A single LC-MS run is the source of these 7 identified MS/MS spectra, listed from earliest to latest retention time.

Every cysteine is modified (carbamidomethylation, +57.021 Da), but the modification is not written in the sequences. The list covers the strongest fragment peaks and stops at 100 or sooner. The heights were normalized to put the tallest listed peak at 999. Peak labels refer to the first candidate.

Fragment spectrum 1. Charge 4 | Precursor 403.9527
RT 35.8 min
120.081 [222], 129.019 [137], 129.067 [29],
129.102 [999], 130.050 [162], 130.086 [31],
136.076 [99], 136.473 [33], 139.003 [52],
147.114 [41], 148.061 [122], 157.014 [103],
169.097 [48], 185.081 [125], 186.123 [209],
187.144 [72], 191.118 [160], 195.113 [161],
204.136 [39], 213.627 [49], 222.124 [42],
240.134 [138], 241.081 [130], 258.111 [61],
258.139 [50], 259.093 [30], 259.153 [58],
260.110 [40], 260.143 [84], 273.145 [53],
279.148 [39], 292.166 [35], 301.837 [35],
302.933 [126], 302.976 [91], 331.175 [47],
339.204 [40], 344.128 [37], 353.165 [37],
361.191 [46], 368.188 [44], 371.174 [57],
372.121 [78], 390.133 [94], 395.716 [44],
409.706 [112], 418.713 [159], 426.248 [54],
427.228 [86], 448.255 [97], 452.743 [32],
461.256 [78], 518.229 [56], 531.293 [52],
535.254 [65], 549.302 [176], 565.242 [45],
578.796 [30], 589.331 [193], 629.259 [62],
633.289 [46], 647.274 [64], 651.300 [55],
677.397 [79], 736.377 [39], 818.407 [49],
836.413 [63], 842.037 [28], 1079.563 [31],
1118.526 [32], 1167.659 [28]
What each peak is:
130.05	y1-H2O
136.08	immonium Y
148.06	y1
169.10	b2-NH3
186.12	b2
258.11	y2-H2O
259.09	y2-NH3
331.18	b3-H2O
368.19	b6²⁺
390.13	y3-NH3
409.71	b7-H2O²⁺
418.71	b7²⁺
518.23	y4-NH3
535.25	y4
549.30	KYKE internal
647.27	y5-NH3
818.41	b7-H2O
836.41	b7
Rank 1: GKYKEETIEKMQE, strong, 90%
Formula: C69H113N17O25S; Monoisotopic mass: 1611.7814 Da; Precursor error: +0.2 ppm; Matched intensity: 27%; Bond coverage: 5 of 12; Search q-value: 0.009

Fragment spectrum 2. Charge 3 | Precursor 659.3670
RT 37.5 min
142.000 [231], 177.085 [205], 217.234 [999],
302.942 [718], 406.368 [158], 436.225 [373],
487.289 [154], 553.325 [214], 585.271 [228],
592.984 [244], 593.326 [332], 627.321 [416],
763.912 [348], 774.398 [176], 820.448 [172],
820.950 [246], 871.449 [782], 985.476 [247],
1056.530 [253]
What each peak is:
436.23	y9²⁺
553.33	b11²⁺
592.98	y18³⁺
627.32	y7
763.91	y16²⁺
774.40	y8
820.45	y17²⁺
820.95	y17²⁺ M+1
871.45	y9
985.48	y10
1056.53	y11
Rank 1: KAHLGTALKANPFGGASHAK, strong, 90%
Formula: C88H142N28O24; Monoisotopic mass: 1975.0752 Da; Precursor error: +2.0 ppm; Matched intensity: 53%; Bond coverage: 8 of 19; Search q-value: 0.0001

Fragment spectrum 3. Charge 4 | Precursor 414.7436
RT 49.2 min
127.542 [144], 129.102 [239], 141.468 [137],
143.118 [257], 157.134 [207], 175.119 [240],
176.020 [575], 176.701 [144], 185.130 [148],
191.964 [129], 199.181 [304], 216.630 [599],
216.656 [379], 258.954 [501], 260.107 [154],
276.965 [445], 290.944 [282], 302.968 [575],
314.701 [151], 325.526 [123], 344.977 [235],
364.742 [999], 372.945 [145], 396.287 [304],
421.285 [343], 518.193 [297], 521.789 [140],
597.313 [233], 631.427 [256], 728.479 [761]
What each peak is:
175.12	y1
260.11	b2
364.74	y6²⁺
421.29	y7²⁺
518.19	b4
631.43	y5
728.48	y6
Rank 1: VCEEIAIIPSKKLR, strong, 90%
Formula: C73H130N20O21S; Monoisotopic mass: 1654.9440 Da; Precursor error: +0.8 ppm; Matched intensity: 32%; Bond coverage: 6 of 13; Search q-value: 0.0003

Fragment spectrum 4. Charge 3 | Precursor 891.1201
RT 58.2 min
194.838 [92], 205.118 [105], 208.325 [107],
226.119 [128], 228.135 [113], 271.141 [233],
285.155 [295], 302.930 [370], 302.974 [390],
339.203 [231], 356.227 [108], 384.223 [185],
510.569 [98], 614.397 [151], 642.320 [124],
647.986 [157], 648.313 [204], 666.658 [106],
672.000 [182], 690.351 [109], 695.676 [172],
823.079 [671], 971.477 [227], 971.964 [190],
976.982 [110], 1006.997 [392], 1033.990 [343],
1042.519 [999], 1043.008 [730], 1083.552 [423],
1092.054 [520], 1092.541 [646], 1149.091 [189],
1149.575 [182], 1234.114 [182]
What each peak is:
205.12	y2
228.14	a3
271.14	NGV internal
285.16	LNG internal
384.22	VLNG internal
642.32	b6
971.48	b17²⁺
1007.00	b18²⁺
1033.99	b19-NH3²⁺
1042.52	b19²⁺
1083.55	b10
1092.05	b20²⁺
1234.11	b23²⁺
Rank 1: TPGEEKINTLKEENTQEAAVLNGVS, strong, 90%
Formula: C112H187N31O44; Monoisotopic mass: 2670.3348 Da; Precursor error: +1.4 ppm; Matched intensity: 44%; Bond coverage: 7 of 24; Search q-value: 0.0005

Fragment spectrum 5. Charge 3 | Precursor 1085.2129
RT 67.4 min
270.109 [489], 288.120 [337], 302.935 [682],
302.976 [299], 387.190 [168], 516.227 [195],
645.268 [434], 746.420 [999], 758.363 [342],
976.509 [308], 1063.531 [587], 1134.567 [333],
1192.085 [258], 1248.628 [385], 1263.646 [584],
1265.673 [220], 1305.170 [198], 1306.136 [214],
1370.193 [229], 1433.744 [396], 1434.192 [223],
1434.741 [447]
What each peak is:
270.11	b3-H2O
288.12	b3
387.19	b4
516.23	b5
645.27	b6
746.42	y6
758.36	b7
976.51	y8
1063.53	y9
1134.57	y20²⁺
1192.09	y21²⁺
1248.63	y22²⁺
1263.65	y11
1305.17	y23²⁺
1433.74	y13
1434.19	y25²⁺
1434.74	y13 M+1
Rank 1: ASEVEEILDGNDEKYKAVSISTEPPTYLR, strong, 90%
Formula: C142H225N35O52; Monoisotopic mass: 3252.6038 Da; Precursor error: +4.0 ppm; Matched intensity: 80%; Bond coverage: 12 of 28; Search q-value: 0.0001

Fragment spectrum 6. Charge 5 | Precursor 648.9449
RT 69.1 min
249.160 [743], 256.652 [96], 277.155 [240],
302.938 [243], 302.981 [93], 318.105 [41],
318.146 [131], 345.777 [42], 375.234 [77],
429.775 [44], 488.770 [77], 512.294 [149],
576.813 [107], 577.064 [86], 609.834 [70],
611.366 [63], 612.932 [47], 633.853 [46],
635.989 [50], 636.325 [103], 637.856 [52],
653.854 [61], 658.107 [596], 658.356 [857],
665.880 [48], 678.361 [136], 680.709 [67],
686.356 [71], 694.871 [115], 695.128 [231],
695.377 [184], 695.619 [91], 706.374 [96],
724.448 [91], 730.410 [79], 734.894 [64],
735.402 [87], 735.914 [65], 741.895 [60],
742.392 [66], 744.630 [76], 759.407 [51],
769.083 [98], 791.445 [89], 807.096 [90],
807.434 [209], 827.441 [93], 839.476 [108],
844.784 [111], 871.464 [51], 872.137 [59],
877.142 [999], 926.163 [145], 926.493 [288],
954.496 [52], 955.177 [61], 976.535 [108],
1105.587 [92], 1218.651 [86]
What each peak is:
249.16	a2
256.65	y4²⁺
277.16	b2
375.23	y3
488.77	y8²⁺
512.29	y4
609.83	y10²⁺
611.37	y5
678.36	y11²⁺
724.45	y6
730.41	y18³⁺
734.89	y12²⁺
735.40	y12²⁺ M+1
791.45	y13²⁺
807.10	y20³⁺
807.43	y20³⁺ M+1
839.48	y7
844.78	y21³⁺
877.14	y22³⁺
926.16	y23³⁺
926.49	y23³⁺ M+1
955.18	y24³⁺
976.54	y8
1105.59	y9
1218.65	y10
Rank 1: YLTSFPIDDRVQSHILHLEHDLVHVTR, very strong, 99%
Formula: C146H226N42O42; Monoisotopic mass: 3239.6840 Da; Precursor error: +1.3 ppm; Matched intensity: 51%; Bond coverage: 18 of 26; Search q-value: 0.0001

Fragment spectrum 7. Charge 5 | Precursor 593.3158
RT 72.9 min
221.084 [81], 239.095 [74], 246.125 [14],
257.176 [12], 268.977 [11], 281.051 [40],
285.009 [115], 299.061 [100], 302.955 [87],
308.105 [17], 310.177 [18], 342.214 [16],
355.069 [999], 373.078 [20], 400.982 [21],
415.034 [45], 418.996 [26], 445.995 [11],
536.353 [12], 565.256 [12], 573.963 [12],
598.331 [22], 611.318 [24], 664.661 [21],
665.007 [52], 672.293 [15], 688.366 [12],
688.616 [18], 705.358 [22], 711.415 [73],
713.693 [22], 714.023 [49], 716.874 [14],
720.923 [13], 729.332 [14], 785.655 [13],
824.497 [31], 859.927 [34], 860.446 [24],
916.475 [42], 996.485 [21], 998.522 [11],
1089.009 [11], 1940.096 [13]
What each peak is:
310.18	y2
536.35	y4
598.33	b5
611.32	y15³⁺
664.66	y16³⁺
711.42	b6
713.69	y17³⁺
714.02	y17³⁺ M+1
824.50	b7
859.93	y14²⁺
916.48	y15²⁺
996.49	y16²⁺
Rank 1: VNLRDLIFCLENERETSHSLLLYK, strong, 90%
Formula: C131H212N36O40S; Monoisotopic mass: 2961.5382 Da; Precursor error: +1.5 ppm; Matched intensity: 16%; Bond coverage: 8 of 23; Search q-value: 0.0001

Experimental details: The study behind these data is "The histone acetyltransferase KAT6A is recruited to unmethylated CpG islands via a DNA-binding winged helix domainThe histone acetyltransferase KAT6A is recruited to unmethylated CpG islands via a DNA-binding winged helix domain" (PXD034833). organism=Homo sapiens. Sample conditions: strain: HEK293; material: cells; extract: FLAG immunoprecipitation. Digestion protease: trypsin. Instrument: Q Exactive HF, HCD.